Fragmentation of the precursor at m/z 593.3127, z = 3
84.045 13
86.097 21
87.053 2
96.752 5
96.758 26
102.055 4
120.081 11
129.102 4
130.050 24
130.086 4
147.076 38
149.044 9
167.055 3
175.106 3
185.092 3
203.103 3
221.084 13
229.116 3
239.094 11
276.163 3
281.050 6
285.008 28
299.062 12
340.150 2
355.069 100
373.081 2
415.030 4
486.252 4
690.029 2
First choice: TTADFIDAVIKEIDVQ (low)
Assignments: 147.08 y1, 203.10 b2, 130.05 y1-17, 229.12 y2-17, 185.09 b2-18, 175.11 a2, 84.05 imm(E-18), 86.10 imm(L/I), 102.06 imm(E), 120.08 imm(F)

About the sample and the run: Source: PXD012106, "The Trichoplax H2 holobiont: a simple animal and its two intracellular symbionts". The sample material stems from Trichoplax sp. H2. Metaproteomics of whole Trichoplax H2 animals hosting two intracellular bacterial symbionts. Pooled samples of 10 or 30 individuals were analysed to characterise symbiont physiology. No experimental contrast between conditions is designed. Sample conditions: material: whole animals. Digestion protease: trypsin. Note that the data were acquired on Q Exactive with HCD fragmentation.